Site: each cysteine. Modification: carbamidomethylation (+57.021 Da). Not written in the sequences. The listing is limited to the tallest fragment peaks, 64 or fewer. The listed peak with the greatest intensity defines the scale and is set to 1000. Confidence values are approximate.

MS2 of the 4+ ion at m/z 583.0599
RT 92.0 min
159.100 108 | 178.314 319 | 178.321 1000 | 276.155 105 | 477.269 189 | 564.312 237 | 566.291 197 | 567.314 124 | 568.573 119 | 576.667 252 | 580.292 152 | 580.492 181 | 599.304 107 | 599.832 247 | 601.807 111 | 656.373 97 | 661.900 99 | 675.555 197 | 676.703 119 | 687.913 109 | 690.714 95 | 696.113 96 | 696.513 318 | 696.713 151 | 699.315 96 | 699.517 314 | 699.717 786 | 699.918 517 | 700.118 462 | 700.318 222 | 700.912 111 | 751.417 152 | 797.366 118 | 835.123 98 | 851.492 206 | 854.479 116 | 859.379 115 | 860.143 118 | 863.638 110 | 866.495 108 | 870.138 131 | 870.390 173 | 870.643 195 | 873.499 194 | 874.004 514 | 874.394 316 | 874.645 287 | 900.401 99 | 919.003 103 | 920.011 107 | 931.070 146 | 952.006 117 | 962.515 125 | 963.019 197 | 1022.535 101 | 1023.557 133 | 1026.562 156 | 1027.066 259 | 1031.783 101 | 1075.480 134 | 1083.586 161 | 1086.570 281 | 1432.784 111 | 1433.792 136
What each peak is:
y12++ 564.312
y13++ +A 599.832
y14++ +I 656.373
z1 +R 159.100
z10++ 477.269
z18++ 854.479
z19++ +E 919.003
z20++ +S 962.515
z21++ +K 1026.562
z22++ +N 1083.586
b10++ 566.291
b11++ +A 601.807
c20++ 1022.535
c22++ +AG 1086.570
z20++ isotope 963.019
z21++ isotope 1027.066
Best candidate: M[Oxidation]NKSELIDAIAASADIPKAAAGR
How sure: 0.99
Modifications: oxidation on M1
Chemical formula: C98H169N29O34S
Precursor mass error: -0.1 ppm
Observed mass: 2328.210 Da
Residues whose order the peaks leave open: L6-A9, A12-S13, A14-A20, A21-G22

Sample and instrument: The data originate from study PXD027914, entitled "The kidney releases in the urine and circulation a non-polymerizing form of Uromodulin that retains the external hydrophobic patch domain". Enzyme used for proteolysis: trypsin. Fragmentation: EThcD.